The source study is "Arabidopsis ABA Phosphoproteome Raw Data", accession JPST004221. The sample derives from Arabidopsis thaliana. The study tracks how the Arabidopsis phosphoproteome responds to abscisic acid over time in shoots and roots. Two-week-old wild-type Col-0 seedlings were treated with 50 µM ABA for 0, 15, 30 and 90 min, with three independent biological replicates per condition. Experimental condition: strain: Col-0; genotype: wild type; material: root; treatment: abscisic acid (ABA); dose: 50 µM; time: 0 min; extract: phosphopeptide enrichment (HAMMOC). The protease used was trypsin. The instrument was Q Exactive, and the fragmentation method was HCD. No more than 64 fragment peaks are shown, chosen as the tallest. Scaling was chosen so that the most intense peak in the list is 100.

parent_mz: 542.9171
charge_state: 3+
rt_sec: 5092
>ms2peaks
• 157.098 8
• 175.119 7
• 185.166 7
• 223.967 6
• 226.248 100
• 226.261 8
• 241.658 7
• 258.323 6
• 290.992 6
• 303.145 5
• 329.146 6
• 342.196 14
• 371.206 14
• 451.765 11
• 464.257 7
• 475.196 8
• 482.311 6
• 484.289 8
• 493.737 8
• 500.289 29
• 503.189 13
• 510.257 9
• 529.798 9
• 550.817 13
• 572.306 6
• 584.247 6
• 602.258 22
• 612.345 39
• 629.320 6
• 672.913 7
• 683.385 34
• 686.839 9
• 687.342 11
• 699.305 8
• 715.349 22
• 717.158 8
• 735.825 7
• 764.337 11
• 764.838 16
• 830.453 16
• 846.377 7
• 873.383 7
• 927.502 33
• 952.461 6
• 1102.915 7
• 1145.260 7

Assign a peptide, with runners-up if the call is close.
  VGDGGS[+79.9663]FPFAGALHSK [0.99]

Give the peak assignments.
612.345 -> y6 | 683.385 -> y7 | 927.502 -> y9 | 715.349 -> y15-H3PO4^2+ | 602.258 -> b7-H3PO4 | 830.453 -> y8 | 764.838 -> y15^2+ isotope | 342.196 -> y7^2+ | 371.206 -> y3 | 764.337 -> y15^2+ | 687.342 -> y14-H3PO4^2+ isotope | 510.257 -> precursor-H3PO4^3+ | 686.839 -> y14-H3PO4^2+ | 699.305 -> b8-H3PO4 | 484.289 -> y4 | 157.098 -> b2 | 735.825 -> y14^2+ | 464.257 -> y9^2+ | 846.377 -> b9-H3PO4 | 329.146 -> b4 | 629.320 -> y13-H3PO4^2+ | 572.306 -> y11-H3PO4^2+

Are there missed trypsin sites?
Zero.

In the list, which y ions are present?
y3, y4, y6, y7, y8, y9, y14 and y15.

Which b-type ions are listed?
b2 and b4.

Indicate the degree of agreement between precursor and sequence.
The deviation from the calculated m/z of 542.9153 is +3.4 ppm.